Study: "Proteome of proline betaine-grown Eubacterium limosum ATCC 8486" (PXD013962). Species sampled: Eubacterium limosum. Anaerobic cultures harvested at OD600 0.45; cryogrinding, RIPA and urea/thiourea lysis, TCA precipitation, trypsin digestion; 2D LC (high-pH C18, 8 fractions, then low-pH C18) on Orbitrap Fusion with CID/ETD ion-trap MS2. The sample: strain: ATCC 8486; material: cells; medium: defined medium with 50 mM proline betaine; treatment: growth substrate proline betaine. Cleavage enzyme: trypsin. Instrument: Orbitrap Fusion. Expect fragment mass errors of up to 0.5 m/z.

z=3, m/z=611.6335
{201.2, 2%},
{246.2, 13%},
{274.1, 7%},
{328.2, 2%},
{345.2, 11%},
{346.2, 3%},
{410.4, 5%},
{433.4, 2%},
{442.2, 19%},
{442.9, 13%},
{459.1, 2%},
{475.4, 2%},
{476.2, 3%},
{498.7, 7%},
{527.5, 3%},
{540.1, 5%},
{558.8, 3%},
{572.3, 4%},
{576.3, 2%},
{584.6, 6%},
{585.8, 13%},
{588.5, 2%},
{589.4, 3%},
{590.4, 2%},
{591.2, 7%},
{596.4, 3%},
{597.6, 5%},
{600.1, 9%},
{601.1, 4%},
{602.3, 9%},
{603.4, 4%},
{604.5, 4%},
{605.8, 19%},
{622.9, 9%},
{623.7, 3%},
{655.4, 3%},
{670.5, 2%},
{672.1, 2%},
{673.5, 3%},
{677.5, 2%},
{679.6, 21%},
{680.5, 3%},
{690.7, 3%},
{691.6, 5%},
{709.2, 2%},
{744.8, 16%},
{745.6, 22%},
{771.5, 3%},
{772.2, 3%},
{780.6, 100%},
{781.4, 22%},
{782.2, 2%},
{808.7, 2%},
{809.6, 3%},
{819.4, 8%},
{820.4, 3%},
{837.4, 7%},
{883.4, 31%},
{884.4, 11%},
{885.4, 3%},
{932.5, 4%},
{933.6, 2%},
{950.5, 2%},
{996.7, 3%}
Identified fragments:
- 655.4: y5
- 883.4: y7 +PM
- 442.2: y7^2
- 498.7: y8^2 +L
- 622.9: y10^2 +TF
- 679.6: y11^2 +L
- 744.8: y12^2 +M
- 780.6: y13^2 +A
- 274.1: b2 +C(cam)L
- 345.2: b3 +A
- 476.2: b4 +M
- 589.4: b5 +L
- 837.4: b7 +TF
- 950.5: b8 +L
- 819.4: b7-H2O
- 932.5: b8-H2O
- 246.2: a2
- 605.8: parent-H2O^3
- 820.4: b7-H2O+i
- 884.4: y7+i
- 933.6: b8-H2O+i
Candidate: C(cam)LAMLTFLPMDEVHR
Confidence: 99%
PTMs: carbamidomethylation on C1
Calculated mass: 1831.8783 Da
Source protein: Tyrosine--tRNA ligase (tyrS, A0ABT5USK4)
Location: 264-278